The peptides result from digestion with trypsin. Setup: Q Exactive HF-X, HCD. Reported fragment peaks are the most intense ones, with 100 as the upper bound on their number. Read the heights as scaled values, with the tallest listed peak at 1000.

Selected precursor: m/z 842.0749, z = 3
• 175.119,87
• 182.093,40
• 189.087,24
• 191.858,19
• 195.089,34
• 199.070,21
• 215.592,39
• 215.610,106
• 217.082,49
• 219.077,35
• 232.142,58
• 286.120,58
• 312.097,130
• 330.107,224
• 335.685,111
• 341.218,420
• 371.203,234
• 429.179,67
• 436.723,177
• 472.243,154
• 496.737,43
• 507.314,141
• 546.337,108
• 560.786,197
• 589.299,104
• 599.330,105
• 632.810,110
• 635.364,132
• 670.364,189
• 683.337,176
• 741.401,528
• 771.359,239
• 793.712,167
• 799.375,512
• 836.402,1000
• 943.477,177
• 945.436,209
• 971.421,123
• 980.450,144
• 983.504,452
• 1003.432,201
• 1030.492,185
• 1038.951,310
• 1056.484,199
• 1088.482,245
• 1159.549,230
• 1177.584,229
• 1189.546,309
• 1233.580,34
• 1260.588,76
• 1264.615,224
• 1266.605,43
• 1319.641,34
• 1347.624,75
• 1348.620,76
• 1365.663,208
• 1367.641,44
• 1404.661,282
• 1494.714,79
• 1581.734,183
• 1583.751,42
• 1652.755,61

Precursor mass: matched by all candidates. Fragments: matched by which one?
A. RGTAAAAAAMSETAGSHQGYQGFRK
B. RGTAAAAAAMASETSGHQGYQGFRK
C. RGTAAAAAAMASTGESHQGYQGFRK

B fits best.

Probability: 0.99
Labelled peaks: 189.087 -> TS internal; 195.089 -> GH internal; 199.070 -> SE-H2O internal; 217.082 -> SE internal; 335.685 -> b8++; 371.203 -> b9++; 436.723 -> b10++; 472.243 -> b11++; 560.786 -> y9++; 589.299 -> y10++; 599.330 -> b7+; 632.810 -> y11++; 635.364 -> y5+; 670.364 -> b8+; 683.337 -> y12++; 741.401 -> b9+; 771.359 -> b17++; 836.402 -> p-NH3+++; 943.477 -> b11+; 945.436 -> b20++; 983.504 -> y8+; 1159.549 -> b13+; 1177.584 -> y10+; 1189.546 -> b24++; 1260.588 -> b14+; 1264.615 -> y11+; 1319.641 -> a15+; 1347.624 -> b15+; 1348.620 -> b15+ M+1; 1365.663 -> y12+; 1404.661 -> b16+; 1494.714 -> y13+; 1581.734 -> y14+